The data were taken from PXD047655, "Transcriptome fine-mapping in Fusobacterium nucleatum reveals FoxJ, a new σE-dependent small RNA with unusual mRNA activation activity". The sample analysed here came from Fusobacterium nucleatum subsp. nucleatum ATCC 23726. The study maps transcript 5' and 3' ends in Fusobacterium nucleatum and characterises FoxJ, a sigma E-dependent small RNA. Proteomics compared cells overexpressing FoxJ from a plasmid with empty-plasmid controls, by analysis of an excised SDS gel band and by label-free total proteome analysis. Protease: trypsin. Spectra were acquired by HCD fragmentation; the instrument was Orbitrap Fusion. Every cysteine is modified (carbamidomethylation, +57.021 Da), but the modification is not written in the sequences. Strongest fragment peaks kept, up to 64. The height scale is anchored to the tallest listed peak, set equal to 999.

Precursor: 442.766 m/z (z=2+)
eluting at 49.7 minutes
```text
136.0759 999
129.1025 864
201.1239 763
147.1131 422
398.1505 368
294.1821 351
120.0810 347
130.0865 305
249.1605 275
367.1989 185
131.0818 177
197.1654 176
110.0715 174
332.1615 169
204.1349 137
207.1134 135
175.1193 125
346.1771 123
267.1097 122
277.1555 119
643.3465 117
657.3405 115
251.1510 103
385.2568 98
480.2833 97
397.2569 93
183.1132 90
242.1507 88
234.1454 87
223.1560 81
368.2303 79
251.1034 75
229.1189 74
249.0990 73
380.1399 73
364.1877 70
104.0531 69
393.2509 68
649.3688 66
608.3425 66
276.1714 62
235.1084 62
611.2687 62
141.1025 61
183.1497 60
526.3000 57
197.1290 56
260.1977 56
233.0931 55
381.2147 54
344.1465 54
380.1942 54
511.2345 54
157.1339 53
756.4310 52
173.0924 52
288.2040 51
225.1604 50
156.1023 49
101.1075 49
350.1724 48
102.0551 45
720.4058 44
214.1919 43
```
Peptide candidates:
1. KIYSVFK | 0.99
Calculated mass: 883.5167 Da
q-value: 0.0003
Species: Fusobacterium nucleatum
Observed mass: 883.517 Da
Stretches of unproven order: none
Peaks accounted for:
ion	m/z
imm. Y	136.0759
y1-H2O	129.1025
y1	147.1131
y2	294.1821
imm. F	120.0810
y1-NH3	130.0865
internal-YSV-H2O	332.1615
internal-IYS-H2O	346.1771
y2-NH3	277.1555
y5	643.3465
y4	480.2833
internal-IYS	364.1877
y3	393.2509
y2-H2O	276.1714
y6	756.4310
b2-NH3	225.1604
a1	101.1075
internal-YSV	350.1724
b6-H2O	720.4058
a2	214.1919